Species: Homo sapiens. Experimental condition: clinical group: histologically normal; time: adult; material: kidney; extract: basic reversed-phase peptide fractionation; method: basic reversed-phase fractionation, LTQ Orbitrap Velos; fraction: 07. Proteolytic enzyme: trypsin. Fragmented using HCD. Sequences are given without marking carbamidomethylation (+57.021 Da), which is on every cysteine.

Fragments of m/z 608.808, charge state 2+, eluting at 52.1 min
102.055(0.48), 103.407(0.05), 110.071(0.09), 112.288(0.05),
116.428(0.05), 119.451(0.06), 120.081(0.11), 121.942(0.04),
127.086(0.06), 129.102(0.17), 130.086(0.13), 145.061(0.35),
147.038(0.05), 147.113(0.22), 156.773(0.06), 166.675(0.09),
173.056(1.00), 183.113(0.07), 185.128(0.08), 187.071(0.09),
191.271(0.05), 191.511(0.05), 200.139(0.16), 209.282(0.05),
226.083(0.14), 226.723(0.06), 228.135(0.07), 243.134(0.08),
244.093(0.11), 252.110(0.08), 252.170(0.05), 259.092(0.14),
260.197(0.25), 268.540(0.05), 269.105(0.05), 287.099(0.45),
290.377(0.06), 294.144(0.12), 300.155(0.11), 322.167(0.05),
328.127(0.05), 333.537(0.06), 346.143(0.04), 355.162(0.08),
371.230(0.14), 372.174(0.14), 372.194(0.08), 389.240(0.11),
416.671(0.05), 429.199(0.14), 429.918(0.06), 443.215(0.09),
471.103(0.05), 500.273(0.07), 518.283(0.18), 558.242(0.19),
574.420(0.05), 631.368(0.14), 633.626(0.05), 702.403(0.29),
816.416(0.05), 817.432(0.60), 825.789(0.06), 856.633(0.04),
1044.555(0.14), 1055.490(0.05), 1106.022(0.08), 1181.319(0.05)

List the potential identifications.
- (+43.01)-ENIDALEELK (prob. 0.99)

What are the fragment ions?
imm. E at 102.06; y1-H2O at 129.10; y1-NH3 at 130.09; a1 at 145.06; y1 at 147.11; b1 at 173.06; int(AL) at 185.13; int(DA) at 187.07; int(NI-CO) at 200.14; int(NI) at 228.14; int(LE) at 243.13; int(EE) at 259.09; y2 at 260.20; b2 at 287.10; int(IDA) at 300.16; y3-H2O at 371.23; int(LEE) at 372.17; y3 at 389.24; int(DALE) at 429.20; int(ALEE) at 443.22; y4-H2O at 500.27; y4 at 518.28; y5 at 631.37; y6 at 702.40; y7 at 817.43; y9 at 1044.56

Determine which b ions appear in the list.
b1 and b2.

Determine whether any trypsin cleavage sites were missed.
No site was missed.

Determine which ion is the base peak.
You are looking at b1 at m/z 173.056, which corresponds to the first residue (E), charge 1+.